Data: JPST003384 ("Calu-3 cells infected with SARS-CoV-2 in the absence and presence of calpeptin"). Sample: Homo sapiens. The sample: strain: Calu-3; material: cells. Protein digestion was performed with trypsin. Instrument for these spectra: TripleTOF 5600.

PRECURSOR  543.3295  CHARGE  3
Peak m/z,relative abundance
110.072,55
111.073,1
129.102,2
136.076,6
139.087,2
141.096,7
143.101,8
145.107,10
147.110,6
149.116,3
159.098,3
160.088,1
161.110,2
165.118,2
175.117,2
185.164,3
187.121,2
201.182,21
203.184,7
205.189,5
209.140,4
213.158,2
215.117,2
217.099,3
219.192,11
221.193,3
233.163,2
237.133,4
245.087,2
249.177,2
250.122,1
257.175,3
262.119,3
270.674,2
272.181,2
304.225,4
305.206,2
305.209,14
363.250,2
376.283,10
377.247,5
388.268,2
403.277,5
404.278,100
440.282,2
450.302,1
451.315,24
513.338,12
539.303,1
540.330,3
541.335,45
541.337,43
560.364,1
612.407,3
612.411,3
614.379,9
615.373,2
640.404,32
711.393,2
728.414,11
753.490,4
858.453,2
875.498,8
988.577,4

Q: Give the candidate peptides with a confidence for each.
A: [iTRAQ8plex]-VHVIFNYK[iTRAQ8plex] (99%)

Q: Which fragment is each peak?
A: 110.072 is immonium H, 136.076 is immonium Y, 185.164 is internal-VI-CO, 209.140 is internal-HV-CO, 213.158 is internal-VI, 237.133 is internal-HV, 262.119 is internal-FN, 305.209 is whole tag, 376.283 is a1, 377.247 is b4^2+, 404.278 is b1, 451.315 is y1, 513.338 is a2, 541.337 is b2, 612.411 is a3, 614.379 is y2, 640.404 is b3, 711.393 is y3-NH3, 728.414 is y3, 753.490 is b4, 858.453 is y4-NH3, 875.498 is y4, 988.577 is y5

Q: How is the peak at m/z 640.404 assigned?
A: Ion b3 is the peak at m/z 640.404: the first 3 residues (VHV), charge 1+.

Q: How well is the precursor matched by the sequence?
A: Calculated m/z 543.3309 implies an error of -2.5 ppm.